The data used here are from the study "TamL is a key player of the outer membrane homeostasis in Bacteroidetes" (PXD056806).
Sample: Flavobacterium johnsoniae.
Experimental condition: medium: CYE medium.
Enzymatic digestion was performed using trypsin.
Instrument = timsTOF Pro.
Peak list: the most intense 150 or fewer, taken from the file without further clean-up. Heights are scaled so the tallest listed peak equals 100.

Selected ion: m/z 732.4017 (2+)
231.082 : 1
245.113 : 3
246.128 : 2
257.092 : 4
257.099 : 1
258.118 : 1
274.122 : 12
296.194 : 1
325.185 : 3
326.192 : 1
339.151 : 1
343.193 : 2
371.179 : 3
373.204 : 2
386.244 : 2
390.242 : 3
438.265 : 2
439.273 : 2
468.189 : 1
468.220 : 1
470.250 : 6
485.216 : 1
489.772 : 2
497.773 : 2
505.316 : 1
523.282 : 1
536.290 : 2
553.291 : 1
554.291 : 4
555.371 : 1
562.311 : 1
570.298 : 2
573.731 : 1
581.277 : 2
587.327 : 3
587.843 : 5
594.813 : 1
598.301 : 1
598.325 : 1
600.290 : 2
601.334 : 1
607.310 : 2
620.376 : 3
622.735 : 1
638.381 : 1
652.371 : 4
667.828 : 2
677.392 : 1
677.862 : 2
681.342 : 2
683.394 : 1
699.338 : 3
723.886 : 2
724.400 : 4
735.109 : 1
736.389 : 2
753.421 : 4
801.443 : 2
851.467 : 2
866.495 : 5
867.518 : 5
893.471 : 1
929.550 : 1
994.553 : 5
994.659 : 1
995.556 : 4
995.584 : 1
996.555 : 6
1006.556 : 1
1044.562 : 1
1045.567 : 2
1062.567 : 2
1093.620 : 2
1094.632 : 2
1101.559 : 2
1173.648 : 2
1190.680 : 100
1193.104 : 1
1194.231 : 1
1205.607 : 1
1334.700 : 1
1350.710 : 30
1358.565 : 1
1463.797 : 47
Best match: IC(cam)PVQITVYKDK
Match confidence: confident
Mods: carbamidomethylation on C2 | Calculated mass: 1462.7854 Da | Error: +2.4 ppm | Intensity explained: 72% | Bonds covered: 9 of 11 | From protein: Large ribosomal subunit protein uL11 (rplK, A5FIK2) | Protein's organism: Flavobacterium johnsoniae | Neutral mass: 1462.789 Da | Residues the ladder does not order: K10-K12
Assignments: y10 1190.680; precursor 1463.797; y11 1350.710; b2 274.122; b4 470.250; y7 866.495; y8 994.553; y6 753.421; y8 13C 995.556; y5 652.371; int PVQ 325.185; y10-NH3++ 587.327; y2-NH3 245.113; y3 390.242; b3 371.179; y10-NH3 1173.648; y3-NH3 373.204; y9 1093.620; a2 246.128; y8++ 497.773; precursor-NH3++ 723.886; b5-NH3 581.277; y6-NH3 736.389; y9 13C 1094.632; b5 598.301; y4 553.291; int C(cam)PVQ 485.216